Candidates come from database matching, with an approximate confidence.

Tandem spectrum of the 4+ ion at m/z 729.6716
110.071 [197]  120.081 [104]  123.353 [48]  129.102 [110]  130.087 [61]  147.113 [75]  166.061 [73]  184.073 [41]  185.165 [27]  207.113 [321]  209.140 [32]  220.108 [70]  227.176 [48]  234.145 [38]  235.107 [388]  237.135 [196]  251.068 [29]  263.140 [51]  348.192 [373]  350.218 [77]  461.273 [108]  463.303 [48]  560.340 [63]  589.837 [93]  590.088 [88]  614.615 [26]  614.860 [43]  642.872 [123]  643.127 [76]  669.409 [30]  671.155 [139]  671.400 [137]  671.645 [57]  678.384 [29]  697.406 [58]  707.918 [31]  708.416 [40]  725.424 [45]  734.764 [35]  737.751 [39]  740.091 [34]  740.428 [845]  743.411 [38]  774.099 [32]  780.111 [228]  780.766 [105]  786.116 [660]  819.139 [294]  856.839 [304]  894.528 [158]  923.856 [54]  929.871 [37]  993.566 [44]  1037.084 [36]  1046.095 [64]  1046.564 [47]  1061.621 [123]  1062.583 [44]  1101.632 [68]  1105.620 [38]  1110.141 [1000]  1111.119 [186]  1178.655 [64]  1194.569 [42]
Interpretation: SFIIVHPSWFIRTILAVTRPFISSK, fairly confident, 90%
Modifications: none
Monoisotopic mass: 2914.6585 Da
Order not shown by the fragments: S1-F2, S8-R19, P20-S23
Labelled peaks:
110.071 [197][immonium H]  120.081 [104][immonium F]  123.353 [48][unassigned]  129.102 [110][y1-H2O]  130.087 [61][y1-NH3]  147.113 [75][y1]  166.061 [73][unassigned]  184.073 [41][unassigned]  185.165 [27][unassigned]  207.113 [321][a2]  209.140 [32][int(VH-CO)]  220.108 [70][unassigned]  227.176 [48][int(II)]  234.145 [38][y2]  235.107 [388][b2]  237.135 [196][int(VH)]  251.068 [29][unassigned]  263.140 [51][unassigned]  348.192 [373][b3]  350.218 [77][int(IVH)]  461.273 [108][b4]  463.303 [48][int(IIVH)]  560.340 [63][b5]  589.837 [93][unassigned]  590.088 [88][unassigned]  614.615 [26][unassigned]  614.860 [43][unassigned]  642.872 [123][y22 4+]  643.127 [76][y22 4+ isotope]  669.409 [30][a6]  671.155 [139][unassigned]  671.400 [137][unassigned]  671.645 [57][unassigned]  678.384 [29][y6]  697.406 [58][b6]  707.918 [31][y13-H2O 2+]  708.416 [40][y13-NH3 2+]  725.424 [45][precursor-NH3 4+]  734.764 [35][unassigned]  737.751 [39][unassigned]  740.091 [34][unassigned]  740.428 [845][y19 3+]  743.411 [38][unassigned]  774.099 [32][unassigned]  780.111 [228][unassigned]  780.766 [105][unassigned]  786.116 [660][y20 3+]  819.139 [294][y21 3+]  856.839 [304][y22 3+]  894.528 [158][y23 3+]  923.856 [54][b24 3+]  929.871 [37][unassigned]  993.566 [44][unassigned]  1037.084 [36][unassigned]  1046.095 [64][unassigned]  1046.564 [47][unassigned]  1061.621 [123][y18 2+]  1062.583 [44][unassigned]  1101.632 [68][y19-NH3 2+]  1105.620 [38][unassigned]  1110.141 [1000][y19 2+]  1111.119 [186][unassigned]  1178.655 [64][y20 2+]  1194.569 [42][unassigned]

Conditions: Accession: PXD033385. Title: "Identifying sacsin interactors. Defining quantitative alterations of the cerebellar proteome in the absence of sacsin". The study covers Homo sapiens and Mus musculus. The sample: strain: C57BL/6; material: cerebellum; genotype: wild type; extract: whole tissue lysate (8 M urea); method: Orbitrap Exploris 480. Proteins were subjected to digestion with trypsin. For these spectra the fragmentation method was HCD.